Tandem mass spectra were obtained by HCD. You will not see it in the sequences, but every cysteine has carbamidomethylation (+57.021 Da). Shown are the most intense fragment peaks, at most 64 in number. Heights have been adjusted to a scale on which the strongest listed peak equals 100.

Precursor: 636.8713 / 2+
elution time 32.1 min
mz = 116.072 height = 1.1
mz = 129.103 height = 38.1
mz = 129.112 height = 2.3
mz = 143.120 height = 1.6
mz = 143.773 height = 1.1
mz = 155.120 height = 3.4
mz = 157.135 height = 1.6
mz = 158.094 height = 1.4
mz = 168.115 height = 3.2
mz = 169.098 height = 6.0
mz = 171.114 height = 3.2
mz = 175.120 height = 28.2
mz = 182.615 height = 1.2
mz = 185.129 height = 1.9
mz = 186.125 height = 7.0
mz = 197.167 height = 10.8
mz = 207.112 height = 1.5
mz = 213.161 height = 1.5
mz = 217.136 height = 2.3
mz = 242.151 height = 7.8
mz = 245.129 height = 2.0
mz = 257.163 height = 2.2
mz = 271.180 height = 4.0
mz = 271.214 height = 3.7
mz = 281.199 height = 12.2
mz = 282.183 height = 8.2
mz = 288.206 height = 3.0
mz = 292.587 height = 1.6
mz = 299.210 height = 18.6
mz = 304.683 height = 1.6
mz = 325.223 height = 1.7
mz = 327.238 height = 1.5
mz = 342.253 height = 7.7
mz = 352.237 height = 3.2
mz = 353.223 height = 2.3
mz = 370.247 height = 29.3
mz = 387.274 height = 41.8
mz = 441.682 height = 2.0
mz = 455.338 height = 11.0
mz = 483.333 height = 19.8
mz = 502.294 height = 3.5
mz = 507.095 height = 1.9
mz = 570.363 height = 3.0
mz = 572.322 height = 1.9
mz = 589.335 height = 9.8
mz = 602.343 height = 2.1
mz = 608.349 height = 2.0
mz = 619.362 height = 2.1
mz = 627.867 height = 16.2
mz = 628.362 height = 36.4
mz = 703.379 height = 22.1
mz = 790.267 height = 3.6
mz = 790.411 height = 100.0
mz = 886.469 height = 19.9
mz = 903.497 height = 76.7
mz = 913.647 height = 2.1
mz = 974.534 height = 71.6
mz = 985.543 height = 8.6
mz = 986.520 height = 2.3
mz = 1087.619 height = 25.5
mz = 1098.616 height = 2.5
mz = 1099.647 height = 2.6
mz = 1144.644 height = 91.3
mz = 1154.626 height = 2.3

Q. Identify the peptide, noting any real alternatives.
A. {"KGLALSNSDVIR": "99%"}

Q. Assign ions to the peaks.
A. {"y1 +R": 175.120, "y2 +I": 288.206, "y3 +V": 387.274, "y5 +SD": 589.335, "y6 +N": 703.379, "y7 +S": 790.411, "y8 +L": 903.497, "y9 +A": 974.534, "y10 +L": 1087.619, "y11 +G": 1144.644, "b2 +KG": 186.125, "b3 +L": 299.210, "b4 +A": 370.247, "b5 +L": 483.333, "b6 +S": 570.363, "b9 +NSD": 886.469, "b10 +V": 985.543, "b11 +I": 1098.616, "y1-NH3": 158.094, "y2-NH3": 271.180, "b2-H2O": 168.115, "b2-NH3": 169.098, "b3-H2O": 281.199, "b3-NH3": 282.183, "b4-H2O": 352.237, "b4-NH3": 353.223, "a3": 271.214, "a4": 342.253, "a5": 455.338, "parent-H2O^2": 627.867, "parent-NH3^2": 628.362, "internal-GL-CO": 143.120, "internal-LA-CO": 157.135, "internal-GL": 171.114, "internal-LA": 185.129, "internal-VI": 213.161, "internal-GLA": 242.151}

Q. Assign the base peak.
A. The ion observed at m/z 790.411 is y7. It represents the last 7 residues (SNSDVIR), charge 1+.

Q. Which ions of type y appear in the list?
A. y1, y2, y3, y5, y6, y7, y8, y9, y10 and y11.

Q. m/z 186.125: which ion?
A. mz=186.125; ion=b2; description=the first 2 residues (KG), charge 1+